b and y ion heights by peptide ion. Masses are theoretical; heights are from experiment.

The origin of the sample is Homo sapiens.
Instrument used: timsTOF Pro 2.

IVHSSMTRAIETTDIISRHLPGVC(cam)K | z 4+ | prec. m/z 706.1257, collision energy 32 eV
307.143 ... 78 <y2>
406.212 ... 70 <y3>
527.285 ... 100 <y9(2+)>
560.286 ... 66 <y5>
640.369 ... 97 <y11(2+)>

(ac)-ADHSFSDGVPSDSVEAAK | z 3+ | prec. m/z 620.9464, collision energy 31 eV
289.187 ... 60 <y3>
452.225 ... 47 <y9(2+)>
453.173 ... 51 <b4>
571.741 ... 60 <b11(2+)>
600.241 ... 36 <b5>
604.330 ... 70 <y6>
719.357 ... 76 <y7>
802.300 ... 49 <b7>
806.389 ... 46 <y8>
859.322 ... 100 <b8>
903.442 ... 48 <y9>
958.390 ... 78 <b9>
1174.559 ... 31 <y12>

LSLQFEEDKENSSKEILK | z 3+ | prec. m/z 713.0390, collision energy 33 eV
314.207 ... 61 <b3>
442.266 ... 62 <b4>
502.324 ... 60 <y4>
588.335 ... 100 <y10(2+)>
589.334 ... 29 <b5>
645.849 ... 91 <y11(2+)>
710.370 ... 91 <y12(2+)>
710.833 ... 72 <b12(2+)>
717.451 ... 53 <y6>
774.891 ... 66 <y13(2+)>
804.483 ... 46 <y7>
848.425 ... 73 <y14(2+)>
882.918 ... 66 <b15(2+)>
912.455 ... 68 <y15(2+)>
918.525 ... 15 <y8>
962.447 ... 36 <b8>
968.997 ... 39 <y16(2+)>
1012.513 ... 54 <y17(2+)>
1047.568 ... 33 <y9>

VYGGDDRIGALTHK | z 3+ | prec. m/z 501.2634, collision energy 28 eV
263.139 ... 9 <b2>
284.172 ... 11 <y2>
385.219 ... 7 <y3>
448.277 ... 13 <y8(2+)>
498.303 ... 7 <y4>
502.743 ... 12 <b10(2+)>
505.791 ... 28 <y9(2+)>
563.304 ... 8 <y10(2+)>
591.815 ... 19 <y11(2+)>
620.326 ... 100 <y12(2+)>
626.362 ... 8 <y6>
678.339 ... 8 <b13(2+)>
701.857 ... 27 <y13(2+)>
739.446 ... 6 <y7>
763.337 ... 7 <b7>
1004.480 ... 1 <b10>

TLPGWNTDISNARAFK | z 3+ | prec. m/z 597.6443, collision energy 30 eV
365.218 ... 18 <y3>
511.275 ... 22 <y9(2+)>
521.319 ... 23 <y4>
561.799 ... 23 <y10(2+)>
592.357 ... 13 <y5>
618.820 ... 17 <y11(2+)>
706.399 ... 17 <y6>
711.860 ... 19 <y12(2+)>
740.371 ... 32 <y13(2+)>
770.383 ... 21 <b7>
788.897 ... 100 <y14(2+)>
793.432 ... 15 <y7>
906.516 ... 5 <y8>
1021.543 ... 16 <y9>
1122.590 ... 5 <y10>
1236.633 ... 13 <y11>
1479.734 ... 12 <y13>

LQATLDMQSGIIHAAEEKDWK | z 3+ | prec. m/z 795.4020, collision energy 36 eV
242.150 ... 21 <b2>
313.187 ... 33 <b3>
333.192 ... 26 <y2>
414.235 ... 28 <b4>
448.219 ... 31 <y3>
527.319 ... 20 <b5>
557.270 ... 20 <y9(2+)>
576.314 ... 21 <y4>
613.812 ... 36 <y10(2+)>
642.346 ... 35 <b6>
742.381 ... 21 <y13(2+)>
834.399 ... 33 <y6>
871.930 ... 35 <y15(2+)>
901.445 ... 37 <b8>
905.436 ... 24 <y7>
929.444 ... 29 <y16(2+)>
968.993 ... 16 <b18(2+)>
976.473 ... 20 <y8>
985.986 ... 48 <y17(2+)>
988.477 ... 11 <b9>
1026.507 ... 28 <b19(2+)>
1036.510 ... 35 <y18(2+)>
1072.028 ... 100 <y19(2+)>
1113.532 ... 10 <y9>
1119.547 ... 25 <b20(2+)>
1136.057 ... 33 <y20(2+)>
1158.582 ... 27 <b11>
1226.616 ... 16 <y10>
1339.700 ... 7 <y11>
1479.762 ... 16 <b14>

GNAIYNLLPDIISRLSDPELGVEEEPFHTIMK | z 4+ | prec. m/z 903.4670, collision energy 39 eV
243.109 ... 75 <b3>
315.176 ... 79 <y5(2+)>
356.193 ... 100 <b4>
519.256 ... 77 <b5>
629.344 ... 55 <y5>
630.800 ... 56 <y10(2+)>
633.299 ... 83 <b6>
746.383 ... 83 <b7>
859.467 ... 28 <b8>
873.465 ... 79 <y7>
878.435 ... 86 <y15(2+)>
928.499 ... 55 <b17(2+)>
1002.508 ... 56 <y8>
1098.089 ... 91 <b20(2+)>
1131.550 ... 50 <y9>
1214.115 ... 8 <y21(2+)>
1240.655 ... 57 <b23(2+)>
1260.593 ... 72 <y10>
1359.661 ... 25 <y11>
1376.697 ... 42 <y24(2+)>
1416.683 ... 9 <y12>

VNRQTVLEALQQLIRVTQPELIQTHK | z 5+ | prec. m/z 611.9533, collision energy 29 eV
370.220 ... 50 <b3>
470.764 ... 49 <b8(2+)>
483.274 ... 52 <y8(2+)>
599.326 ... 13 <b5>
698.394 ... 42 <b6>
739.446 ... 26 <y6>
781.954 ... 56 <y13(2+)>
838.496 ... 100 <y14(2+)>
868.489 ... 15 <y7>
965.541 ... 26 <y8>
966.555 ... 55 <y16(2+)>
1058.615 ... 18 <y18(2+)>